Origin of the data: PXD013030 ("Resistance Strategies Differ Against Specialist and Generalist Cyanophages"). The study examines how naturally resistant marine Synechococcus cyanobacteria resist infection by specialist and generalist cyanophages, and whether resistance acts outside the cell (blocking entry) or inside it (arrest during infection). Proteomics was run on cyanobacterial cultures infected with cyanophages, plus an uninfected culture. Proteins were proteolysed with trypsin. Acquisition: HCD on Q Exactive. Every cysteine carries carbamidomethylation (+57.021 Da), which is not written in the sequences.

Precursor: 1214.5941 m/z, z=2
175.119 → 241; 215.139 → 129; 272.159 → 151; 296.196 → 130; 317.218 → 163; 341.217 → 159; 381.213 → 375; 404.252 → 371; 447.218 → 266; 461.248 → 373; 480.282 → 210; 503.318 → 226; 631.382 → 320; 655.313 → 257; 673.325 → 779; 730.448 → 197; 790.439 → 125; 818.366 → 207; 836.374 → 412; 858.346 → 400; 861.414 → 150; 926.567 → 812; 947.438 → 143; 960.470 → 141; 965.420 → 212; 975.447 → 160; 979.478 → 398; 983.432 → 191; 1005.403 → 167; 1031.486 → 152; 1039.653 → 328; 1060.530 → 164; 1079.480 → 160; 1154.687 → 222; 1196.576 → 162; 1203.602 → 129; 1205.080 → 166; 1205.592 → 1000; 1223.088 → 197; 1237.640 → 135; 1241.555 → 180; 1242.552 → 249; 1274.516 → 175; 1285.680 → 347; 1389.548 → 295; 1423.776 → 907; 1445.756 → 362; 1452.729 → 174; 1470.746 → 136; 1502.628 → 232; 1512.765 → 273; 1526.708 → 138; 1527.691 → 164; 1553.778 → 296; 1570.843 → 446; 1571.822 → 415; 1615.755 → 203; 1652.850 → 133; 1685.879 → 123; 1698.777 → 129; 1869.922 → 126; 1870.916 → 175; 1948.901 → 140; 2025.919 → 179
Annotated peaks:
215.14  a2
296.20  internal PVV
317.22  y3
404.25  y4
503.32  y5
631.38  y6
730.45  y7
858.35  b7
926.57  y9
979.48  y18²⁺
1005.40  b8
1039.65  y10
1154.69  y11
1205.59  parent-H2O²⁺
1274.52  b11
1389.55  b12
1423.78  y14
1502.63  b13
1570.84  y15
1870.92  y17
Possible sequences:
1. ELLDSYDFPGDDIPVVQVSGLK plus a sodium ion in place of a proton (+21.982 Da), site not determined (90%)
Observed mass: 2427.174 Da